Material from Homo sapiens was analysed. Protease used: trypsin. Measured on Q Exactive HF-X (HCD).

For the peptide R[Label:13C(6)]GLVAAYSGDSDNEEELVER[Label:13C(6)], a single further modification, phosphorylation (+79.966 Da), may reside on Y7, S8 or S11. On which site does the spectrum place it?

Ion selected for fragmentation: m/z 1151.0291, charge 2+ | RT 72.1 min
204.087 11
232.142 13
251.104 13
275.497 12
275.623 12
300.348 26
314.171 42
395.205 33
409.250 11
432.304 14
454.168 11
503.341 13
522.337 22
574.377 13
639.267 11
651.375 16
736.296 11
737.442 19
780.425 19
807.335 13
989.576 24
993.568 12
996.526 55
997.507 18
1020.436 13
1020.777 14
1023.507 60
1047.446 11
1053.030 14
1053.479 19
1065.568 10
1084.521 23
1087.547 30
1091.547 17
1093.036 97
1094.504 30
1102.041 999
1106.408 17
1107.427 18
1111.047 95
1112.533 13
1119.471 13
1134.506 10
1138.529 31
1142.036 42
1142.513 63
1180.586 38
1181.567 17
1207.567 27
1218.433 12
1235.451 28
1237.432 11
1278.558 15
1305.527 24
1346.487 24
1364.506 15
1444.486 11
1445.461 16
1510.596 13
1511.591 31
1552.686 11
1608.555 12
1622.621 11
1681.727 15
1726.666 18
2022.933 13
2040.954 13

Fits S11, not S8: b10 at 996.526 and y10 at 1305.527. Looking at b7 at 737.442, b10 at 996.526 and y10 at 1305.527, the match is with S11, not with Y7. The site is S11: R[Label:13C(6)]GLVAAYSGDS[Phospho]DNEEELVER[Label:13C(6)].

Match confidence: 0.99
Matched peaks: 409.250 (y3); 522.337 (y4); 651.375 (y5); 780.425 (y6); 1023.507 (y8); 1138.529 (y9); 1305.527 (y10); 432.304 (b4); 503.341 (b5); 574.377 (b6); 737.442 (b7); 996.526 (b10); 1278.558 (b12); 1207.567 (y10-H3PO4); 2040.954 (y19-H3PO4); 1180.586 (b12-H3PO4); 1552.686 (b15-H3PO4); 1681.727 (b16-H3PO4); 2022.933 (b19-H3PO4); 1102.041 (precursor-H3PO4 2+); 1142.036 (precursor-H2O 2+); 1142.513 (precursor-NH3 2+); 251.104 (int. YS)